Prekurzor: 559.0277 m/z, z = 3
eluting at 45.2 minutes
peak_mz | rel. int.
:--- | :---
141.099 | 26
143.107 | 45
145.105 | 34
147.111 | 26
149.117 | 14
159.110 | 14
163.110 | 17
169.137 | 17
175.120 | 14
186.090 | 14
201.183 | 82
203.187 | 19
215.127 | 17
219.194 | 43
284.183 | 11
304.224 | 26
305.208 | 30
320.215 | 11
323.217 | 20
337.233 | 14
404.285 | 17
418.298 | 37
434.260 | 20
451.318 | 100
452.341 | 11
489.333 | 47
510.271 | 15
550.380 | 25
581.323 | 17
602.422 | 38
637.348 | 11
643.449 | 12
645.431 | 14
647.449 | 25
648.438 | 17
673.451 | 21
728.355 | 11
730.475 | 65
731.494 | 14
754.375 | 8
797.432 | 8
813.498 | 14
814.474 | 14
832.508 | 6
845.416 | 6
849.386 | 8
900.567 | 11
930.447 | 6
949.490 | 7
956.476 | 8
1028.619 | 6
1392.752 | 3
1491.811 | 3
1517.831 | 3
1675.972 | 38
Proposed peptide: [iTRAQ8plex]-LALAGIGQPVK[iTRAQ8plex] [firm]
Modifications: an iTRAQ 8-plex tag on the N-terminus and an iTRAQ 8-plex tag on K11
Monoisotopic mass: 1674.0653 Da
Precursor error: -2.4 ppm
Taxon: Homo sapiens
Order not shown by the fragments: none
Peak annotations:
- b1, 418.30
- y1, 451.32
- b2, 489.33
- y2, 550.38
- b3, 602.42
- y3, 647.45
- b4, 673.45
- b5, 730.48
- y5, 832.51
- b7, 900.57

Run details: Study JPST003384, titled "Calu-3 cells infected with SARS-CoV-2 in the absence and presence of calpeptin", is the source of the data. The sample comes from Homo sapiens. Experimental condition: strain: Calu-3; material: cells. The protein sample was treated with trypsin for digestion. Spectra from TripleTOF 5600.